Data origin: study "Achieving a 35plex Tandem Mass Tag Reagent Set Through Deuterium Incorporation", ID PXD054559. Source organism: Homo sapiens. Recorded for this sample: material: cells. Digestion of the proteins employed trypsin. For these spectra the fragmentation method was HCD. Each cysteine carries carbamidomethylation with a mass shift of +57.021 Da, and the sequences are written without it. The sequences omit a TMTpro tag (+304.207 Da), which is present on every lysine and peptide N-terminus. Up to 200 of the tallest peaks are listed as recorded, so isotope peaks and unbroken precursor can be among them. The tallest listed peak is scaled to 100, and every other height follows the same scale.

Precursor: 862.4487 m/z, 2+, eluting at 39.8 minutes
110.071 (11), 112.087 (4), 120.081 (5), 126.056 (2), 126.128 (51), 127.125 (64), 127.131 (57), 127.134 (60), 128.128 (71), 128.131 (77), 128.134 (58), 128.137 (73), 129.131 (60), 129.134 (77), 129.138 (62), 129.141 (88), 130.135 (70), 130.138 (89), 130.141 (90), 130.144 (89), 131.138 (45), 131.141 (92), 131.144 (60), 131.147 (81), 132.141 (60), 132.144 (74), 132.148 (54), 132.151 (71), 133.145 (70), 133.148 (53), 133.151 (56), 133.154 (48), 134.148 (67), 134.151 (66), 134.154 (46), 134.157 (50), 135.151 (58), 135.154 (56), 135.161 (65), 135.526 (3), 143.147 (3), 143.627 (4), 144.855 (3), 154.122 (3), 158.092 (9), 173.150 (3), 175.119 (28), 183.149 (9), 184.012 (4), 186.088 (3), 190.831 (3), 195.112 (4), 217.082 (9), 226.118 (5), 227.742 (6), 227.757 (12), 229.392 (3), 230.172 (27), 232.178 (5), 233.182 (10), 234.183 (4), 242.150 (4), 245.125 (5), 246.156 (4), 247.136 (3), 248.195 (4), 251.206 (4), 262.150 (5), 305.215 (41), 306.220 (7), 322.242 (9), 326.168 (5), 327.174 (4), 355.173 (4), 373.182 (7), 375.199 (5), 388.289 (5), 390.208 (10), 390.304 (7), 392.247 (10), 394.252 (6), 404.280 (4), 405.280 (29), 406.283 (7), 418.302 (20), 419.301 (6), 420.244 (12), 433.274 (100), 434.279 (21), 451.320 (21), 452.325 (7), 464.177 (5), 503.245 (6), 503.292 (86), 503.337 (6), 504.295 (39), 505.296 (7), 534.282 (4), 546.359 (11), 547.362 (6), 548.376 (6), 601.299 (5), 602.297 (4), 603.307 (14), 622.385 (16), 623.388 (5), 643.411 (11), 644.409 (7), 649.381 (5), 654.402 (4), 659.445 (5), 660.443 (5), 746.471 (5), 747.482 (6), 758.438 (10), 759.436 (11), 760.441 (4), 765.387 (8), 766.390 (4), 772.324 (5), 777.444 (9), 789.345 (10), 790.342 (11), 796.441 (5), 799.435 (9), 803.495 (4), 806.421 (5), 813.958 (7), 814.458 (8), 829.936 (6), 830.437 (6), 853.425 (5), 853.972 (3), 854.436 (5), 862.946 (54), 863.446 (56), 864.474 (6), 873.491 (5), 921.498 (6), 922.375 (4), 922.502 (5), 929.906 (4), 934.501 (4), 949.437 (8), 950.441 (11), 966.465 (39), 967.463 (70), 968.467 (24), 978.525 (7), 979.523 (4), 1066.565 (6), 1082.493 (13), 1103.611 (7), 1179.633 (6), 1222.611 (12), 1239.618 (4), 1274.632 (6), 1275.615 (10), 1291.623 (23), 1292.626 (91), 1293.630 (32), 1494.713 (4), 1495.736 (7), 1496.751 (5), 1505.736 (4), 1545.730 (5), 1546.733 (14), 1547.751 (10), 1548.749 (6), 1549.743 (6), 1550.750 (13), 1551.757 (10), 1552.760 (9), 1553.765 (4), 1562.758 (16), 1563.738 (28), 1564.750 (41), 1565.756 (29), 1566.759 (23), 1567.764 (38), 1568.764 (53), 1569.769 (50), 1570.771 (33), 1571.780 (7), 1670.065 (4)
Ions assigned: 112.09 (immonium R-NH3) | 120.08 (immonium F) | 126.13 (reporter) | 127.13 (reporter) | 127.13 (reporter) | 127.13 (reporter) | 128.13 (reporter) | 128.13 (reporter) | 128.13 (reporter) | 128.14 (reporter) | 129.13 (reporter) | 129.13 (reporter) | 129.14 (reporter) | 129.14 (reporter) | 130.14 (reporter) | 130.14 (reporter) | 130.14 (reporter) | 130.14 (reporter) | 131.14 (reporter) | 131.14 (reporter) | 131.14 (reporter) | 131.15 (reporter) | 132.14 (reporter) | 132.14 (reporter) | 132.15 (reporter) | 132.15 (reporter) | 133.15 (reporter) | 133.15 (reporter) | 133.15 (reporter) | 133.15 (reporter) | 134.15 (reporter) | 134.15 (reporter) | 134.15 (reporter) | 134.16 (reporter) | 135.15 (reporter) | 135.15 (reporter) | 135.16 (reporter) | 158.09 (y1-NH3+) | 175.12 (y1+) | 245.13 (y2-NH3+) | 262.15 (y2+) | 305.22 (intact tag) | 306.22 (intact tag isotope) | 326.17 (int. PID) | 373.18 (y3-NH3+) | 390.21 (y3+) | 405.28 (a1+) | 406.28 (a1+ isotope) | 433.27 (b1+) | 434.28 (b1+ isotope) | 464.18 (int. DNSF) | 503.29 (y4+) | 504.30 (y4+ isotope) | 505.30 (y4+ 2nd isotope) | 601.30 (y5-NH3+) | 643.41 (b3+) | 644.41 (b3+ isotope) | 758.44 (b4+) | 765.39 (y6+) | 766.39 (y6+ isotope) | 949.44 (y8-NH3+) | 966.47 (y8+) | 1291.62 (y11+)
Peptide: QPIDNSFDIQSR (99%)
Modifications: only the fixed ones
Elemental formula: C68[13C]7H119N19[15N]2O25
Explained intensity: 68%
Cleavages seen: 8 of 11
Protein match: Mitogen-activated protein kinase kinase kinase 4 (MAP3K4, Q9Y6R4)
Organism: Homo sapiens